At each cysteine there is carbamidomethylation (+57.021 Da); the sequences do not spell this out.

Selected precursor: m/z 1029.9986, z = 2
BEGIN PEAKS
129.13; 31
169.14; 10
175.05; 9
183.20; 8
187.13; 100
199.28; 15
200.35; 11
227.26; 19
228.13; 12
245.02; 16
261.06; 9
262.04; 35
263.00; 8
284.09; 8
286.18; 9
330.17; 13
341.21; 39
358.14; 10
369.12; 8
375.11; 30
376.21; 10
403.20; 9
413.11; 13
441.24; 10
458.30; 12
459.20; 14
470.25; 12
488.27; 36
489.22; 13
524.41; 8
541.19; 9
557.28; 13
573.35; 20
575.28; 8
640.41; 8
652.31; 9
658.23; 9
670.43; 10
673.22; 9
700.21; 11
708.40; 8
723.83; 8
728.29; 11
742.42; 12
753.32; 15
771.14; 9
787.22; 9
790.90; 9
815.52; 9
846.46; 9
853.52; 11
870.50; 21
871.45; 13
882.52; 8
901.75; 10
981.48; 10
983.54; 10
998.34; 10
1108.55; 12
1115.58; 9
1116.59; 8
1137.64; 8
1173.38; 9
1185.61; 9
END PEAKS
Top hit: LLNM(+15.99)ISADEPDAEKETVPA (90%)
Modifications: oxidation on M4; Theoretical neutral mass: 2057.9827 Da; Explained intensity: 36%; Backbone bonds with an ion: 6 of 18; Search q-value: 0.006; Taxon: Mycolicibacterium smegmatis; Neutral mass: 2057.983 Da; Stretches of unproven order: I5-D8, E9-T16, P18-A19
Ion assignments: y2 (187.13) | b3 (341.21) | b4 (488.27) | a5 (573.35) | b2 (227.26) | a2 (199.28) | b4 isotope (489.22) | b7-17 (742.42) | b4-18 (470.25) | b6-18 (670.43) | y2-18 (169.14) | y11 (1185.61) | y3 (286.18) | a8 (846.46) | y4-18 (369.12)

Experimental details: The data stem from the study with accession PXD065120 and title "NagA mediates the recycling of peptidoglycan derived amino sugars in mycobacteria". Taxon: Mycolicibacterium smegmatis. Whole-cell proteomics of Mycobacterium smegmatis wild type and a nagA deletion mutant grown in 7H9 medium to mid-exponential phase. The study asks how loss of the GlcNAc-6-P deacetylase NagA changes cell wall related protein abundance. Sample details: material: whole cells; medium: Middlebrook 7H9; time: mid-exponential phase (OD600 0.8); genotype: wild type. Protein cleavage by trypsin. Data acquired on Orbitrap Fusion. Low-resolution MS/MS; allow 0.5 m/z on fragment masses.